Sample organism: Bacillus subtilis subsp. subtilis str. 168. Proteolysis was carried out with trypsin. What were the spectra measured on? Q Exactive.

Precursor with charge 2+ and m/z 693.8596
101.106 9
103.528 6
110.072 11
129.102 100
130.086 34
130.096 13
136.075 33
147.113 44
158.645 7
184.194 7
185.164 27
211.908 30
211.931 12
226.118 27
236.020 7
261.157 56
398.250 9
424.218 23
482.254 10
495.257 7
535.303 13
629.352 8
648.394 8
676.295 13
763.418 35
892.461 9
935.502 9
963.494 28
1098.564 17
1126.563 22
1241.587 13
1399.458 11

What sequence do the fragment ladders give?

Charge 2+ and m/z 693.8596 put the neutral mass of the precursor at 1385.705 Da.

y ladder as read from the C-terminus, with water plus a proton (19.018) as the base:
y1 147.113: +128.095 = K
y2 261.157: +114.044 = N
y3 424.218: +163.061 = Y
y4 495.257: +71.039 = A
Gap between the last y ion and the whole peptide (MH+): 891.45 = residues not identified by this step

b series (read from the N-terminus; start 1.007, a proton):
b ion 398.250: +397.243 = residues not identified by this step
b ion 535.303: +137.053 = H
b ion 648.394: +113.091 = L/I
b ion 763.418: +115.024 = D
b ion 892.461: +129.043 = E
b ion 963.494: +71.033 = A
b ion 1126.563: +163.069 = Y
Beyond the last b ion, up to the whole peptide (MH+, less water): 242.14 = a mass that would fit E + L/I, or K + N

Partial sequence: [397.243 Da]HLDEAYNK. L is written for L/I.

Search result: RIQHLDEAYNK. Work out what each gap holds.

Gap 397.243 -> RIQ (397.244)
Peptide mass: 1385.705 Da (calculated).

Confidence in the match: 0.99
Fragment ions: y1 = 147.113, y2 = 261.157, y3 = 424.218, y4 = 495.257, b3 = 398.250, b4 = 535.303, b5 = 648.394, b6 = 763.418, b7 = 892.461, b8 = 963.494, b8(2+) = 482.254, b9 = 1126.563, y1-H2O = 129.102, y1-NH3 = 130.086, a8 = 935.502, a9 = 1098.564, imm K = 101.106, imm H = 110.072, imm Y = 136.075